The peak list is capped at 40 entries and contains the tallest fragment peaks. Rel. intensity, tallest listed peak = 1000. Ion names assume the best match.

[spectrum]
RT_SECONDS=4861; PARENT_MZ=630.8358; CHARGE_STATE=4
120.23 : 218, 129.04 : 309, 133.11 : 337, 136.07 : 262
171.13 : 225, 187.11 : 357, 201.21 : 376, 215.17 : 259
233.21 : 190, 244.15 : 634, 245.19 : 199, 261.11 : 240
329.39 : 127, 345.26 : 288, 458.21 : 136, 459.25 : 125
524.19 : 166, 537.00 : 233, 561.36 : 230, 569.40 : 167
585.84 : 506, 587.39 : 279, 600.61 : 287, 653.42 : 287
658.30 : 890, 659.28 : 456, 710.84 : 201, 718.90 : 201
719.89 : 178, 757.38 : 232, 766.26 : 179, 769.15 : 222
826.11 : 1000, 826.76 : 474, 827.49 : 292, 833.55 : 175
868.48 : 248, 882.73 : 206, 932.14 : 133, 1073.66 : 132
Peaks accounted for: 244.15 y2 | 345.26 y3 | 458.21 y4 | 587.39 y5 | 658.30 y6 | 757.38 y7 | 600.61 y11 2+ | 769.15 y14 2+ | 833.55 y15 2+ | 215.17 b2 | 561.36 b10 2+ | 710.84 b13 2+ | 826.11 b15 2+ | 882.73 b16 2+ | 932.14 b17 2+ | 129.04 y1-H2O | 569.40 y5-H2O | 187.11 a2 | 827.49 a8 | 659.28 y6 isotope
Candidate: DVINEKGVEHVTVDDLVAEITPK
Assignment confidence: firm, 99%
Molecular formula: C110H182N28O39; Calculated monoisotopic mass: 2519.3119 Da; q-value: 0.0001; Measured neutral mass: 2519.314 Da

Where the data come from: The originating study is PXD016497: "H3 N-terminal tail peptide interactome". Sample origin: Xenopus laevis. Conditions of this sample: material: egg extract; extract: biotinylated H3.3 N-terminal tail peptide pull-down, streptavidin beads. Enzymatic digestion was performed using trypsin. Setup: Orbitrap Fusion, HCD. Fragment m/z values are accurate only to about 0.5.